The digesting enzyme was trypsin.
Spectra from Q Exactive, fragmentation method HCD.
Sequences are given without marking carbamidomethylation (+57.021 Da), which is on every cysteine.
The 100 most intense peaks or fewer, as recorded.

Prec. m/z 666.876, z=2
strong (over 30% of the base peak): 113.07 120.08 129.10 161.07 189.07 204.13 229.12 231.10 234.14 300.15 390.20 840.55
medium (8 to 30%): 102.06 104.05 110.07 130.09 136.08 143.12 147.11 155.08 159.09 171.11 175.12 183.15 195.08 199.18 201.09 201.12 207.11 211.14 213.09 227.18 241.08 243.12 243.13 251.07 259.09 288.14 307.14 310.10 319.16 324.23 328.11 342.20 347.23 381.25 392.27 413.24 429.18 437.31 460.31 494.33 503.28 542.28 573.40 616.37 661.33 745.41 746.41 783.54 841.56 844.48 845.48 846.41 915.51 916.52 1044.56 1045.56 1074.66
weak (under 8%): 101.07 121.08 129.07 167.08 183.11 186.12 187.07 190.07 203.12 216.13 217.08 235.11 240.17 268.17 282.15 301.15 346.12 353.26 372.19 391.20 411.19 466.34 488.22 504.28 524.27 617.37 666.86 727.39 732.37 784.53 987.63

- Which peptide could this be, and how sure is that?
  EESFGPIIIISK (0.99)

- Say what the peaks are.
  a_1 = 102.06; immonium F = 120.08; immonium F M+1 = 121.08; y_1-H2O = 129.10; y_1-NH3 = 130.09; y_1 = 147.11; y_2-H2O = 216.13; a_2 = 231.10; y_2 = 234.14; b_2-H2O = 241.08; b_2 = 259.09; GPI internal = 268.17; PII internal = 324.23; b_3-H2O = 328.11; b_3 = 346.12; y_3 = 347.23; GPII internal = 381.25; y_7++ = 392.27; PIII internal = 437.31; y_4 = 460.31; y_5 = 573.40; y_7 = 783.54; y_8 = 840.55; y_8 M+1 = 841.56; y_9 = 987.63; y_10 = 1074.66

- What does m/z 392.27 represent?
  The signal at m/z 392.27 is annotated y_7++: the last 7 residues (PIIIISK), charge 2+.

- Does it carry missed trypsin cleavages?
  No missed sites.

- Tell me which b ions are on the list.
  b2 and b3.